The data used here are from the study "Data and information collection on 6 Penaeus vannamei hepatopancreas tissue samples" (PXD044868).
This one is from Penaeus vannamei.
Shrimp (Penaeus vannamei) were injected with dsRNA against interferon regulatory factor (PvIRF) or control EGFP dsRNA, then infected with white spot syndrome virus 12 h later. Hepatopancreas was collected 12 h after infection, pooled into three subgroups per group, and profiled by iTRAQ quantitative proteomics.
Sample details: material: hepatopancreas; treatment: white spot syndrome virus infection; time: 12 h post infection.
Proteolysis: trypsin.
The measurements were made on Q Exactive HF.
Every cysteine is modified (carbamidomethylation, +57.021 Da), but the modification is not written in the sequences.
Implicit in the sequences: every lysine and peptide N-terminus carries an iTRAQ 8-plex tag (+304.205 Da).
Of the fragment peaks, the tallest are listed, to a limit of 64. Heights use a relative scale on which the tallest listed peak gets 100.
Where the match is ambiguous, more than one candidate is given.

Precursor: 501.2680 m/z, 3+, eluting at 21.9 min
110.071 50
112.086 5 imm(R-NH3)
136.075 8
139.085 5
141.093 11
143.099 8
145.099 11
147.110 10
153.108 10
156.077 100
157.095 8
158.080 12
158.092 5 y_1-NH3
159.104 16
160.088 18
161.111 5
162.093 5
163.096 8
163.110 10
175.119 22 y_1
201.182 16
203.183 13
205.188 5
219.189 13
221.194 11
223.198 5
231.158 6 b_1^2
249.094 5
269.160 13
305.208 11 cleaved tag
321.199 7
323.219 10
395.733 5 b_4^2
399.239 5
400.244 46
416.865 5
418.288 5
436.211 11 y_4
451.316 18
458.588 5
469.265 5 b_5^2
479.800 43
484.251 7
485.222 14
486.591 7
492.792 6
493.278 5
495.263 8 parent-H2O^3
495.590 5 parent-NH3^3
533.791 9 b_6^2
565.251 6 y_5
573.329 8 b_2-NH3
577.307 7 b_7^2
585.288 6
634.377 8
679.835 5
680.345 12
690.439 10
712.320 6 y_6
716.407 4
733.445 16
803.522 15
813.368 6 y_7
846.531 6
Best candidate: REVTFESSSR
Est. probability: 90%
Could also be: -
Formula: C56[13C]7H104N19[15N]O22 | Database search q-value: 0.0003 | Taxon: Penaeus vannamei | Precursor neutral mass: 1500.782 Da